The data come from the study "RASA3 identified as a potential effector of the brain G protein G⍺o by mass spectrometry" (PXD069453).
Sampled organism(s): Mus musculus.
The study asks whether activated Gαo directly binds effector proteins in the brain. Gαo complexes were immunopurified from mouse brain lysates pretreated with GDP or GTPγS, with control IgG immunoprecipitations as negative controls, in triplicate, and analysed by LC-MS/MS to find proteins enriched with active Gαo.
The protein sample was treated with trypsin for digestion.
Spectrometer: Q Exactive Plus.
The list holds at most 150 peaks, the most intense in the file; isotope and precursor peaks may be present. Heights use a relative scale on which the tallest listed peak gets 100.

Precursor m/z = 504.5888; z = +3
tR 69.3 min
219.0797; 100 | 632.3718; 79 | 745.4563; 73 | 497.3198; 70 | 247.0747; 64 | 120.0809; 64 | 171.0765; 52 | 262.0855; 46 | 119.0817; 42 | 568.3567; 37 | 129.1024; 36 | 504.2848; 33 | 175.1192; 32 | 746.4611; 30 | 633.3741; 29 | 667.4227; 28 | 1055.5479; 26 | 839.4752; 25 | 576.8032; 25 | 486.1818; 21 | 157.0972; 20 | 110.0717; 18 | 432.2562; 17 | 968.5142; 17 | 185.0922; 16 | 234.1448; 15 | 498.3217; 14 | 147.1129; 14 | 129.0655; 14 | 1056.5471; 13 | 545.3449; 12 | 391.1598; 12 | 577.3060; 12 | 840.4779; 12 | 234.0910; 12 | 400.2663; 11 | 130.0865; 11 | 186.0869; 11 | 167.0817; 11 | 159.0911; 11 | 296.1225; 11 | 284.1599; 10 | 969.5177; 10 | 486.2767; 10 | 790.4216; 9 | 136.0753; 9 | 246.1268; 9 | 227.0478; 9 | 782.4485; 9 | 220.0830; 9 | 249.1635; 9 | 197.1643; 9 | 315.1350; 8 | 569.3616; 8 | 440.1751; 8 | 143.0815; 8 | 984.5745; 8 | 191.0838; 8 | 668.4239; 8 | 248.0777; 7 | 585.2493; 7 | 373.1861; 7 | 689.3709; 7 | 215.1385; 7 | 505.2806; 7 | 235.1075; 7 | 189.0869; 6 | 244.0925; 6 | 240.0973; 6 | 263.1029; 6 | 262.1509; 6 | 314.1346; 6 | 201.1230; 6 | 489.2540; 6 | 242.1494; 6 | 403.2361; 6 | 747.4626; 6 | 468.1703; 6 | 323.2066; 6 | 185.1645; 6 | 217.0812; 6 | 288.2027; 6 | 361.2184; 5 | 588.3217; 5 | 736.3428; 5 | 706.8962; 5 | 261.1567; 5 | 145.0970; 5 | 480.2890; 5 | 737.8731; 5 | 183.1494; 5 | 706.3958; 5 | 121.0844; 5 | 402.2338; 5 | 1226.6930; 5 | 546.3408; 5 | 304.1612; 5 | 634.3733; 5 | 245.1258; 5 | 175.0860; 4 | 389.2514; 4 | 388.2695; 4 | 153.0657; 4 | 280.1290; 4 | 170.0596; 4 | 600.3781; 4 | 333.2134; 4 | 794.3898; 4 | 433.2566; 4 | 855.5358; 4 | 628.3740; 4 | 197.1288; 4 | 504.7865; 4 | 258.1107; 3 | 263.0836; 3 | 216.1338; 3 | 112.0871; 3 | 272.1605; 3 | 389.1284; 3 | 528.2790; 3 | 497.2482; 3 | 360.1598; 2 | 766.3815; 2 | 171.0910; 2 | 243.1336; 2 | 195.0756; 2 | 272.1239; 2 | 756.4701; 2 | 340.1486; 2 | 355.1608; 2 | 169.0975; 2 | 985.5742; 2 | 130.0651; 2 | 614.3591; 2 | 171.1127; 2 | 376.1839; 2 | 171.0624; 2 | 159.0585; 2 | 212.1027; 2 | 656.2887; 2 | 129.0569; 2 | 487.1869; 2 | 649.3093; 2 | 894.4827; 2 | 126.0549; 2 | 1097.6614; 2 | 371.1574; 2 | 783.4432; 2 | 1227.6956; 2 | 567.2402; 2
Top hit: DMLPSEGDVAPPKR (confidence 0.99)
PTMs: none
Precursor mass error: -0.3 ppm
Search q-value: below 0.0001
Species: Mus musculus
Precursor neutral mass: 1510.745 Da
Labelled peaks:
112.0871  imm(R-NH3)
175.1192  y1
219.0797  a2
220.0830  a2 iso1
247.0747  b2
248.0777  b2 iso1
249.1635  y4^2
272.1239  int(GDV)
296.1225  int(PSE-H2O)
314.1346  int(PSE)
323.2066  int(PPK)
360.1598  b3
371.1574  int(PSEG)
389.1284  int(SEGD)
400.2663  y3
480.2890  y4-NH3
486.1818  int(PSEGD)
487.1869  int(PSEGD) iso1
497.3198  y4
498.3217  y4 iso1
528.2790  y10^2
568.3567  y5
569.3616  y5 iso1
576.8032  y11^2
577.3060  y11^2 iso1
585.2493  int(PSEGDV)
667.4227  y6
668.4239  y6 iso1
782.4485  y7
839.4752  y8
840.4779  y8 iso1
968.5142  y9
969.5177  y9 iso1
1055.5479  y10
1056.5471  y10 iso1
Another precursor seems to contribute: TC(cam)ISLAVSR (2+), giving b2 262.0855, y2 262.1509, y3 361.2184, y4 432.2562, y6 632.3718, y7 745.4563